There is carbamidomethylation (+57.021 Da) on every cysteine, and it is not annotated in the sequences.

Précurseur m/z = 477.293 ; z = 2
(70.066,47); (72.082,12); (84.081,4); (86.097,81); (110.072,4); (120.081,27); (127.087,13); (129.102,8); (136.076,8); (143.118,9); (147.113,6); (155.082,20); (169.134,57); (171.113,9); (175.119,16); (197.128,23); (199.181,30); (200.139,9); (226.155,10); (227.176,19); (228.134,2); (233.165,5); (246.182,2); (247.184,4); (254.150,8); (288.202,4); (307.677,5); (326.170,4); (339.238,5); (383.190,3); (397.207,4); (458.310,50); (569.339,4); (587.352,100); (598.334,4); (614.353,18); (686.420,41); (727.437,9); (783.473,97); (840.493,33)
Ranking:
* LGPVEGLLR	almost certain, 99%
Modifications: none
Calculated mass: 952.5706 Da
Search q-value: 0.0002
Peak annotations: 70.066 [immonium P] | 72.082 [immonium V] | 86.097 [immonium L/I] | 127.087 [int(GP-CO)] | 143.118 [a2] | 155.082 [int(GP)] | 169.134 [int(PV-CO)] | 171.113 [b2] | 175.119 [y1] | 197.128 [int(PV)] | 199.181 [int(LL-CO)] | 227.176 [int(LL)] | 254.150 [int(GPV)] | 288.202 [y2] | 326.170 [int(PVE)] | 383.190 [int(GPVE)] | 458.310 [y4] | 569.339 [y5-H2O] | 587.352 [y5] | 686.420 [y6] | 783.473 [y7] | 840.493 [y8]

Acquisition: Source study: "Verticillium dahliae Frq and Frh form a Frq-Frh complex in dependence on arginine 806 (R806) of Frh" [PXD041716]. Material from Verticillium dahliae JR2 was analysed. Recorded for this sample: strain: JR2; material: mycelium; medium: simulated xylem medium; time: 2 days; extract: GFP pull-down eluate. The digestion used trypsin. MS instrument: Q Exactive HF. Charge deconvolution was applied to those fragments whose charge was readable.